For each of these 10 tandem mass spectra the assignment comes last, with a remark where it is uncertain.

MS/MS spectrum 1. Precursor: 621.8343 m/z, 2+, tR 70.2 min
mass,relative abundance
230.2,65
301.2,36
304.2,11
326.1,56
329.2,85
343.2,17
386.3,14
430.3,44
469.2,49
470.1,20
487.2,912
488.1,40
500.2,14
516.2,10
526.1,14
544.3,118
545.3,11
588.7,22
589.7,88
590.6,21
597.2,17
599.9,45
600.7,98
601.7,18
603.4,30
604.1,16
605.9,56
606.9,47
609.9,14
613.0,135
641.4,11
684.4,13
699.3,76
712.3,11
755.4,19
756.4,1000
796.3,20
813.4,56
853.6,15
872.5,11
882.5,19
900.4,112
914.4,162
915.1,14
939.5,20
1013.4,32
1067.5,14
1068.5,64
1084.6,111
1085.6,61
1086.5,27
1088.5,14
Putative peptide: [+229.1629]-VTNPDGSPAR (0.99)
Precursor neutral mass: 1241.654 Da; Termini: one end was not made by the enzyme; Residues whose order the peaks leave open: T2-N3, P4-D5, G6-S7, P8-A9
Assignments:
a(1): 301.2
y(3)-NH3: 326.1
b(1): 329.2
y(3): 343.2
y(5)-H2O: 469.2
y(5): 487.2
y(5) 13C: 488.1
b(3): 544.3
b(3) 13C: 545.3
prec-H2O++: 613.0
y(7): 699.3
b(5): 756.4
b(7): 900.4
y(9): 914.4
b(9): 1068.5

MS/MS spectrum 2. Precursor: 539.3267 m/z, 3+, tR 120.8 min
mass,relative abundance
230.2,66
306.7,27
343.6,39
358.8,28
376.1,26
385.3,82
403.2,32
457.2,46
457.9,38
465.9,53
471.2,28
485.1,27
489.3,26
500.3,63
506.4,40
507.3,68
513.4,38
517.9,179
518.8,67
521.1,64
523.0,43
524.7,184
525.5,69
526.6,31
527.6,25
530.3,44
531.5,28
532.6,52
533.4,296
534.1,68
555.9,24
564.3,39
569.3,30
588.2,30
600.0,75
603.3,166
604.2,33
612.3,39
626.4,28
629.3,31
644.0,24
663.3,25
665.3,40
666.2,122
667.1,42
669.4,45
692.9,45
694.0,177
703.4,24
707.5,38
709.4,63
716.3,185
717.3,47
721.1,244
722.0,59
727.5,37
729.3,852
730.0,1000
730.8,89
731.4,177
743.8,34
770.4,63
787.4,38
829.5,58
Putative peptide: [+229.1629]-GMANLLTGPK[+229.1629]R (0.99)
Precursor neutral mass: 1614.958 Da; Termini: one end was not made by the enzyme; Residues whose order the peaks leave open: G1-A3, T7-G8, P9-R11
Assignments:
y(5)-H2O++: 385.3
b(3): 489.3
prec-H2O+++: 533.4
b(4): 603.3
b(4) 13C: 604.2
y(3): 629.3
b(5): 716.3
b(5) 13C: 717.3
y(5): 787.4
b(6): 829.5

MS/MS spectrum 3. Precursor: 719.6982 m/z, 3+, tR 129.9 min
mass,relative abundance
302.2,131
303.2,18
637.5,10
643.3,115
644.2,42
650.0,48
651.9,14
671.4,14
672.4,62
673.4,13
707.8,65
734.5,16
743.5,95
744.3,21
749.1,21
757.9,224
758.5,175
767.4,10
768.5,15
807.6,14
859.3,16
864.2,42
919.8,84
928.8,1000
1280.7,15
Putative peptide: [+229.1629]-AAATQPDGK[+229.1629]DTPDEPW (0.99)
Precursor neutral mass: 2156.073 Da; Termini: one end was not made by the enzyme; Residues whose order the peaks leave open: A1-Q5, P6-K9, P12-D13, P15-W16
Assignments:
y(2): 302.2
y(5): 643.3
y(5) 13C: 644.2
b(9)++: 650.0
b(5): 672.4
b(5) 13C: 673.4
b(10)++: 707.8
y(11)++: 743.5
y(6): 744.3
b(11)-H2O++: 749.1
b(11)++: 757.9
y(7): 859.3
b(13)++: 864.2
b(14)-H2O++ or y(15)-H2O++: 919.8
b(14)++ or y(15)++: 928.8

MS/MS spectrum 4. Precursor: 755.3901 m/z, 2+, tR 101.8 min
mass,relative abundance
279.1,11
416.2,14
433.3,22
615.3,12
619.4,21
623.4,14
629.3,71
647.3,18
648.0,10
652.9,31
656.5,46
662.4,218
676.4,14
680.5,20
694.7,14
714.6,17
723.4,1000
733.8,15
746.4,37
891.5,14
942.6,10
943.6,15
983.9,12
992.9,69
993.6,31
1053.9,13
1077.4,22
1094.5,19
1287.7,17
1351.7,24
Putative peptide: [+229.1629]-WAQM[+15.9949]EGEGK[+229.1629] (0.75)
Precursor neutral mass: 1508.766 Da
Assignments:
y(2): 433.3
b(3): 615.3
y(4): 619.4
prec-H2O++: 746.4
b(5): 891.5
b(7): 1077.4

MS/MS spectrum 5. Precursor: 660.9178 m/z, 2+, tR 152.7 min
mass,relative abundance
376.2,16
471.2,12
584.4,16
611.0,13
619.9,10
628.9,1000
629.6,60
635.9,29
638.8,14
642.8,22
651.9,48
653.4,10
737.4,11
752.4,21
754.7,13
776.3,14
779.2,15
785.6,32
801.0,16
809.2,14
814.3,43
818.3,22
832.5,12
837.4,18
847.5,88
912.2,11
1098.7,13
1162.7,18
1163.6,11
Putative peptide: [+229.1629]-ILQTM[+15.9949]LK[+229.1629] (0.50); alternatively [+229.1629]-AGLLM[+15.9949]TLK[+229.1629] (0.20)
Another sequence also explains some of the peaks.
Precursor neutral mass: 1319.821 Da
Assignments, assuming the first:
y(1): 376.2
prec-H2O++: 651.9
b(5)-H2O: 814.3
y(5)-H2O: 847.5

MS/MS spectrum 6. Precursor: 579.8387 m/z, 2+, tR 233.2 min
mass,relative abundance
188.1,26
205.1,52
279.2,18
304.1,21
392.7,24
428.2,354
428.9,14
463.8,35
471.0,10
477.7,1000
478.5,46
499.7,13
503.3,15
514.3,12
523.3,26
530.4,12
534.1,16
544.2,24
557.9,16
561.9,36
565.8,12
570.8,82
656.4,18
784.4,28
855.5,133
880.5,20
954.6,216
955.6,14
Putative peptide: [+229.1629]-VDIVQAVW (0.99)
Precursor neutral mass: 1157.663 Da; Termini: one end was not made by the enzyme; Residues whose order the peaks leave open: V1-V4
Assignments:
y(1)-NH3: 188.1
y(1): 205.1
y(2): 304.1
prec-H2O++: 570.8
b(4): 656.4
b(5): 784.4
b(6): 855.5
b(7): 954.6
b(7) 13C: 955.6

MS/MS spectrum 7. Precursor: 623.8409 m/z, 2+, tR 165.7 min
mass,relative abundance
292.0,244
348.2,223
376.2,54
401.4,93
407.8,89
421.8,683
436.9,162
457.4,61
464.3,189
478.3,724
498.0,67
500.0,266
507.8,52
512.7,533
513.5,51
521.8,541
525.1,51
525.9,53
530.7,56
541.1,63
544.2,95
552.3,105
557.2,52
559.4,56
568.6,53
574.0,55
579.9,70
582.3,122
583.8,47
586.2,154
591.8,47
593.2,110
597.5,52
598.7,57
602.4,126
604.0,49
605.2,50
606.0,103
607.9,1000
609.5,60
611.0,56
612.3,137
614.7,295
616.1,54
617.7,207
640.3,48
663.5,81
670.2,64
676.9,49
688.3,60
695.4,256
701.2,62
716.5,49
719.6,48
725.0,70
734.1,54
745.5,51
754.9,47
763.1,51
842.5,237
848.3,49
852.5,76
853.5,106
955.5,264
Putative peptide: [+229.1629]-NTHIFISW (0.95)
Precursor neutral mass: 1245.667 Da; Termini: one end was not made by the enzyme; Residues whose order the peaks leave open: N1-H3
Assignments:
y(2): 292.0
b(4)++: 348.2
b(5)++: 421.8
b(6)++: 478.3
b(7)++: 521.8
y(4): 552.3
b(3): 582.3
prec-H2O++: 614.7
b(4): 695.4
b(5): 842.5
b(6): 955.5

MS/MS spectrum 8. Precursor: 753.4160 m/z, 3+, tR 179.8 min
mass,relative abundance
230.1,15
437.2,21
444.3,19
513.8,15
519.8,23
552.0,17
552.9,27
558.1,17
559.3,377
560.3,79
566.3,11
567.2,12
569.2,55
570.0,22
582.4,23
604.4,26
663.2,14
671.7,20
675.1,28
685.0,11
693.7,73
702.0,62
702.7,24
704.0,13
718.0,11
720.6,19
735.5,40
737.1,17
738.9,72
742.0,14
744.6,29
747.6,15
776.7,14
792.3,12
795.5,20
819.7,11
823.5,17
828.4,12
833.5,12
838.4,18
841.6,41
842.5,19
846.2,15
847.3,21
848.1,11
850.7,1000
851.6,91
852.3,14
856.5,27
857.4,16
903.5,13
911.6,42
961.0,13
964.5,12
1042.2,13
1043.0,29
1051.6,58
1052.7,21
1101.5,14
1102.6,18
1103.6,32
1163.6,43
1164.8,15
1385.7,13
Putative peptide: [+229.1629]-TLDPTVPPLPFREEVYR (0.99)
Precursor neutral mass: 2257.226 Da; Termini: one end was not made by the enzyme; Residues whose order the peaks leave open: T1-D3, P4-V6, P7-L9, P10-E14, V15-Y16
Assignments:
y(3): 437.2
b(3): 559.3
b(3) 13C: 560.3
b(9)++: 582.4
y(11)++: 702.0
y(14)-H2O++: 841.6
y(14)++: 850.7
b(6): 856.5
b(6) 13C: 857.4
b(14)++: 911.6
b(16)++: 1043.0
b(9): 1163.6

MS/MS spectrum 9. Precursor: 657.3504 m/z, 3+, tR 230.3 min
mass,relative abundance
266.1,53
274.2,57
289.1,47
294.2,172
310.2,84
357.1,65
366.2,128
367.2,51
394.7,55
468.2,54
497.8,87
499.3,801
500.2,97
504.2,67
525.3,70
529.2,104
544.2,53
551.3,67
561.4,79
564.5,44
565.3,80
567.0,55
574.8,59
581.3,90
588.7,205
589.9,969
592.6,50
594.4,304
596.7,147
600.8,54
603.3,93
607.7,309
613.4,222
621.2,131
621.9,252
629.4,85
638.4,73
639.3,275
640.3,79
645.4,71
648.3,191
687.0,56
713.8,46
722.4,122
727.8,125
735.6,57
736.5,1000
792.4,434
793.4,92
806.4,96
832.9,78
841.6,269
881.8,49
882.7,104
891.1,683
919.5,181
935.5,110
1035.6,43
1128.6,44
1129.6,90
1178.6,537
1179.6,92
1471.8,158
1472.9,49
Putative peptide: [+229.1629]-SLFASAENEPPVPLVGN (0.90)
Precursor neutral mass: 1969.029 Da; Termini: one end was not made by the enzyme; Residues whose order the peaks leave open: S1-A4, S5-A6, P13-L14
Assignments:
b(7)++: 468.2
y(5): 499.3
y(5) 13C: 500.2
b(8)++: 525.3
b(9)++: 589.9
b(10)-H2O++: 629.4
b(10)++: 638.4
b(4): 648.3
b(11)++: 687.0
b(12)++: 736.5
y(8): 792.4
y(8) 13C: 793.4
b(6): 806.4
b(14)++: 841.6
b(15)++: 891.1
b(16)++: 919.5
b(7): 935.5
y(10): 1035.6
b(9): 1178.6
b(9) 13C: 1179.6
b(12): 1471.8
b(12) 13C: 1472.9

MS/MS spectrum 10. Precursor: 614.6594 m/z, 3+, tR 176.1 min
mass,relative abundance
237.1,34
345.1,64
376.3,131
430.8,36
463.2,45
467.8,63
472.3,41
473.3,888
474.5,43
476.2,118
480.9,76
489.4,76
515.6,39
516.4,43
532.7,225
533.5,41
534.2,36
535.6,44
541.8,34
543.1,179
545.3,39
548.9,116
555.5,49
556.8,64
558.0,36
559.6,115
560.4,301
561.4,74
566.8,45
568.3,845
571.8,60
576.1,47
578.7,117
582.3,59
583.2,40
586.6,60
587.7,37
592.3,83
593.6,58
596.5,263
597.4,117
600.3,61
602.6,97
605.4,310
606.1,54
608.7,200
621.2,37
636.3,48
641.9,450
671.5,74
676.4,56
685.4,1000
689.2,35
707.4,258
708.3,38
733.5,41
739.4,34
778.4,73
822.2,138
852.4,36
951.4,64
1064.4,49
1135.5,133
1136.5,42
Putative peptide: [+229.1629]-N[+0.9840]FETNDLAFSPK[+229.1629] (0.75); alternatively [+229.1629]-NFETN[+0.9840]DLAFSPK[+229.1629] (0.20)
The doubt is over which residue is modified.
Precursor neutral mass: 1840.956 Da
Assignments, assuming the first:
b(1): 345.1
y(1): 376.3
y(2): 473.3
y(2) 13C: 474.5
b(6)++: 476.2
b(7)++: 532.7
b(8)-H2O++: 559.6
y(3): 560.4
y(3) 13C: 561.4
b(8)++: 568.3
y(9)-H2O++: 602.6
prec-H2O+++: 608.7
b(3): 621.2
b(9)++: 641.9
b(10)++: 685.4
y(4): 707.4
y(4) 13C: 708.3
y(5): 778.4
b(6): 951.4
b(7): 1064.4
b(8): 1135.5
b(8) 13C: 1136.5

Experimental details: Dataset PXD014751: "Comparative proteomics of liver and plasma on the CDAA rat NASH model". Species of origin: Rattus norvegicus. Recorded for this sample: strain: Han Wistar (RjHan:WI); time: 12 weeks on diet; diet: CDAA and CSAA animals mixed in one TMT plex. The protease here was trypsin. Setup: Orbitrap Fusion Lumos, CID. Fragment masses are of low resolution, good to about 0.5 m/z.